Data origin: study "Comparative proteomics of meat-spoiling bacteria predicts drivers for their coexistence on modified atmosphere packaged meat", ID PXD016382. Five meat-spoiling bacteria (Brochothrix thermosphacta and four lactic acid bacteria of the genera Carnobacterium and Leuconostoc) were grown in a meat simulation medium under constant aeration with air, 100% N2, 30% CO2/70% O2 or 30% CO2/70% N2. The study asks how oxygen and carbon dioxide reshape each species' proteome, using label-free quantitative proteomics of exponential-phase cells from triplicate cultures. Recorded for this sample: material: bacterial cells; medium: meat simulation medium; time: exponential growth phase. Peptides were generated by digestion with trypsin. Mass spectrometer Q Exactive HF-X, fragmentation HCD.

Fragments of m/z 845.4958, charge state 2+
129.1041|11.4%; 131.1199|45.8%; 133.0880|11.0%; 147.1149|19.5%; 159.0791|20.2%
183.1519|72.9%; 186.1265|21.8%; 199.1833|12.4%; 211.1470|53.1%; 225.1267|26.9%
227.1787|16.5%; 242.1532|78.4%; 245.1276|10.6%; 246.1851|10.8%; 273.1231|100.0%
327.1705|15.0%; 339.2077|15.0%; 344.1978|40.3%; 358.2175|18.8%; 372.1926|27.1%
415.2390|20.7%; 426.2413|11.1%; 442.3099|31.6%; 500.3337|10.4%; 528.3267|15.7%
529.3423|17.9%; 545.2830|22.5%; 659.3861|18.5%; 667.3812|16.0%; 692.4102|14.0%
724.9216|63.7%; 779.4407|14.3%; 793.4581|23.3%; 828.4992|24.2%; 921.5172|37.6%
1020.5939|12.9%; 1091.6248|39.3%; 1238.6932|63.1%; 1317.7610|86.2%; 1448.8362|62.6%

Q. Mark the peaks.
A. y1 = 147.1149, y2 = 246.1851, y4 = 442.3099, y5 = 529.3423, y6 = 692.4102, y7 = 793.4581, y8 = 921.5172, y10 = 1091.6248, y11 = 1238.6932, y13 = 1448.8362, y13^2 = 724.9216, b2 = 242.1532, b3 = 339.2077, y1-H2O = 129.1041, b2-NH3 = 225.1267, int. PI-CO = 183.1519, int. PI = 211.1470, int. PIF = 358.2175, int. PIFG = 415.2390, int. PIFGI = 528.3267

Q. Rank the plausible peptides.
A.
1) LQPIFGIQTYSPVVK: very strong

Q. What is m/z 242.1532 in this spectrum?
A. m/z 242.1532 corresponds to b2, i.e. the first 2 residues (LQ), charge 1+.